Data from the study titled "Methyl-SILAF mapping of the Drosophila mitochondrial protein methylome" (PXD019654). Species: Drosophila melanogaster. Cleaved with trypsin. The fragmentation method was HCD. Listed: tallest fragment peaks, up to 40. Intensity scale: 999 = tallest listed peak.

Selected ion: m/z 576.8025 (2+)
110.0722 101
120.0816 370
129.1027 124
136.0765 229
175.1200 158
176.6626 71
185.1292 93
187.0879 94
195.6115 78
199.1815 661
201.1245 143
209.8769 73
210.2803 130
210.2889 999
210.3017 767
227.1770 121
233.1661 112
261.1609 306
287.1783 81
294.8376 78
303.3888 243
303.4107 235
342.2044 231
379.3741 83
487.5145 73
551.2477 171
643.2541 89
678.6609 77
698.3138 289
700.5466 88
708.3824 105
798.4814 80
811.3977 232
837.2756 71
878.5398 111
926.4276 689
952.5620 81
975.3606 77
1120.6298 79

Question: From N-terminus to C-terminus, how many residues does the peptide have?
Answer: 9 residues in total.

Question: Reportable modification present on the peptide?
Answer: Modifications to report: none.

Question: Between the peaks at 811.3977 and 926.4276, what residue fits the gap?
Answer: The residue mass of aspartate (D) is 115.0269, which matches the gap of 115.0299.

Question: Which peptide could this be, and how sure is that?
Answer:
- LIDIFMNMR | 99%

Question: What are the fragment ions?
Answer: [(175.1200, "y(1)"), (551.2477, "y(4)"), (698.3138, "y(5)"), (811.3977, "y(6)"), (926.4276, "y(7)"), (227.1770, "b(2)"), (342.2044, "b(3)"), (199.1815, "a(2)"), (120.0816, "imm F")]

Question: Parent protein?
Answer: Phenoloxidase 2 (PPO2, Q9V521), residues 95 to 103.